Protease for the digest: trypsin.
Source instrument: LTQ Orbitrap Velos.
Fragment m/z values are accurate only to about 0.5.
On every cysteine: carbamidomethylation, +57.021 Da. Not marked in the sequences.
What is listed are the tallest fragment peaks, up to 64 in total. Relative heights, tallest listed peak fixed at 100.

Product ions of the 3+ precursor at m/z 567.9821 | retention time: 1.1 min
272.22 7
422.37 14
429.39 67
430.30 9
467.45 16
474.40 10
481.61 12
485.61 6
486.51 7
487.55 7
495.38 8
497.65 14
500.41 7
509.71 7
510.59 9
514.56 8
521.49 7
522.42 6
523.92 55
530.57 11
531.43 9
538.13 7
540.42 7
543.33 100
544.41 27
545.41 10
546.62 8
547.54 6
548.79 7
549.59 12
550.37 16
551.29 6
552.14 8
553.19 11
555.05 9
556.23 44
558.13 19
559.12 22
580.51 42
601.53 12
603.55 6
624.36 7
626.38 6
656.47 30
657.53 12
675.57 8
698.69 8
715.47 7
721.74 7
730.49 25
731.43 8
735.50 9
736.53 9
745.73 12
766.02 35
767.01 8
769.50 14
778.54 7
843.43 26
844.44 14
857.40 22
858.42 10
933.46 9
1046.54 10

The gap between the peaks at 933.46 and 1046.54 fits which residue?
With a residue mass of 113.08, leucine or isoleucine (L/I) matches the gap of 113.08.

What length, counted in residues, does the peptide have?
15 residues in total.

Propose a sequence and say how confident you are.
LVHVPEEELLPGLEK, near certain

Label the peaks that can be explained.
272.22 (y(5)++) | 467.45 (b(8)++) | 514.56 (y(9)++) | 523.92 (b(9)++) | 530.57 (y(14)+++) | 543.33 (y(5)) | 544.41 (y(5) isotope) | 580.51 (b(10)++) | 656.47 (y(6)) | 675.57 (b(6)) | 745.73 (y(13)++) | 769.50 (y(7)) | 778.54 (b(14)++) | 933.46 (b(8)) | 1046.54 (b(9))

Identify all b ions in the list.
b6, b8, b9, b10 and b14.